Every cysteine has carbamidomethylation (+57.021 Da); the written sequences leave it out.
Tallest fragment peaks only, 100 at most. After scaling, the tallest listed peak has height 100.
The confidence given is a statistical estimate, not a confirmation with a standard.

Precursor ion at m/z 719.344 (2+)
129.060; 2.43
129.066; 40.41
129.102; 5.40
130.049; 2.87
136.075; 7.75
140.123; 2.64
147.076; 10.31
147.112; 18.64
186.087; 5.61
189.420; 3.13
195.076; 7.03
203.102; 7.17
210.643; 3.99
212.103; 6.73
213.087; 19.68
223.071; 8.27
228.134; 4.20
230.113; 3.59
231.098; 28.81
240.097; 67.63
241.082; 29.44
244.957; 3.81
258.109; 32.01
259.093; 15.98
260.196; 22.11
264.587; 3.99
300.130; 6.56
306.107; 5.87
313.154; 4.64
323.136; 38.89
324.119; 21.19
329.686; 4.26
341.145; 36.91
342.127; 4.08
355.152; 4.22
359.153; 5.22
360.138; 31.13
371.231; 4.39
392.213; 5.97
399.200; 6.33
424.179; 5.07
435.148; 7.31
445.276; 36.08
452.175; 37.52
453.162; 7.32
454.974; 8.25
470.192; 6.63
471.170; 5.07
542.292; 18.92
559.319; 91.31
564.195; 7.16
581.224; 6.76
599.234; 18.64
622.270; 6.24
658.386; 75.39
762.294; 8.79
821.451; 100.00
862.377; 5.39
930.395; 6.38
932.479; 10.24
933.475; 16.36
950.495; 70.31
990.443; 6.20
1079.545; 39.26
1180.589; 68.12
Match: EQTEEYVNGQLK, 0.99
Molecular formula: C61H96N16O24; Calculated monoisotopic mass: 1436.6783 Da; Share of listed intensity explained: 76%; Cleavages seen: 9 of 11; From protein: U6 snRNA-associated Sm-like protein LSm6 (LSM6, P62312); Observed mass: 1436.673 Da
Peak annotations: y_1 147.112, y_2 260.196, y_4 445.276, y_5 559.319, y_6 658.386, y_7 821.451, y_8 950.495, y_9 1079.545, y_10 1180.589, b_2 258.109, b_3 359.153, y_1-H2O 129.102, y_3-NH3 371.231, y_5-NH3 542.292, y_8-H2O 932.479, y_8-NH3 933.475, b_2-H2O 240.097, b_2-NH3 241.082, b_3-H2O 341.145, b_3-NH3 342.127, b_4-H2O 470.192, b_4-NH3 471.170, b_5-H2O 599.234, b_6-H2O 762.294, a_2 230.113, int(GQ) 186.087, int(TE-CO) 203.102, int(TE-H2O) 213.087, int(TE) 231.098, int(EE) 259.093, int(NGQ) 300.130, int(TEE) 360.138, int(VNGQ) 399.200, imm(Y) 136.075

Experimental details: The sample was taken from Homo sapiens. Fragmentation technique: HCD.